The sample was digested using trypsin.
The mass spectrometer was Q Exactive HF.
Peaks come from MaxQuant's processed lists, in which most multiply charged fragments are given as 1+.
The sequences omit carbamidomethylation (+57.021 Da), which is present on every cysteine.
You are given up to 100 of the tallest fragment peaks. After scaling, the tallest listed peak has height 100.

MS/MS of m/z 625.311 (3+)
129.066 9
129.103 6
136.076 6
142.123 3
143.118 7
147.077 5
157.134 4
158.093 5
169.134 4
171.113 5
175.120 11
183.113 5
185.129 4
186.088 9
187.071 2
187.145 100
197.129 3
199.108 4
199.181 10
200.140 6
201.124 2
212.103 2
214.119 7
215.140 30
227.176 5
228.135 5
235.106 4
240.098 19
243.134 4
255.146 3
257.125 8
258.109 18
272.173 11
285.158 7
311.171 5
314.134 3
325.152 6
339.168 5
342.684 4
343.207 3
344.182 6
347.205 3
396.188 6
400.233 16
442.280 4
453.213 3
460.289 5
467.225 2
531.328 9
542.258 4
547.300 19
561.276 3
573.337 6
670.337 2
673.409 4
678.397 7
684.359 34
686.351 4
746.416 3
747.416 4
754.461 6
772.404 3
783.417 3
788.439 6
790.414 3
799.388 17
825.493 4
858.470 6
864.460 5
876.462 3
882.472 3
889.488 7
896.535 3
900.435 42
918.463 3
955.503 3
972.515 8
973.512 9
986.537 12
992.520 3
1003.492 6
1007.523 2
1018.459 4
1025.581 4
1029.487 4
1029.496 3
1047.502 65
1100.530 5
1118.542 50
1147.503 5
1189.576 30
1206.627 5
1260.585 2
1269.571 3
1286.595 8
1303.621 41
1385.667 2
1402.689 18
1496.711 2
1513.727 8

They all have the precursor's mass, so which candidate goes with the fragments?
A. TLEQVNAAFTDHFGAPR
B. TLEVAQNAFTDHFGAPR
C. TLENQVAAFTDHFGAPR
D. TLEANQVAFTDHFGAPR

Best fit: A
Looking at matched b and y ions, we get 16 for A, 13 for B, 14 for C and 13 for D.

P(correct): 0.99
Annotated peaks:
m/z 129.07: int. GA
m/z 158.09: y1-NH3+
m/z 175.12: y1+
m/z 186.09: int. NA
m/z 187.15: a2+
m/z 197.13: b2-H2O+
m/z 200.14: int. QV-CO
m/z 214.12: int. VN
m/z 215.14: b2+
m/z 228.14: int. QV
m/z 240.10: int. EQ-H2O
m/z 243.13: int. LE
m/z 255.15: y2-NH3+
m/z 257.13: int. NAA
m/z 258.11: int. EQ
m/z 272.17: y2+
m/z 285.16: int. VNA
m/z 342.68: y6++
m/z 343.21: y3+
m/z 344.18: b3+
m/z 400.23: y4+
m/z 547.30: y5+
m/z 684.36: y6+
m/z 799.39: y7+
m/z 900.44: y8+
m/z 1029.49: y9-H2O+
m/z 1047.50: y9+
m/z 1100.53: y10-H2O+
m/z 1118.54: y10+
m/z 1189.58: y11+
m/z 1286.60: y12-NH3+
m/z 1303.62: y12+
m/z 1385.67: y13-NH3+
m/z 1402.69: y13+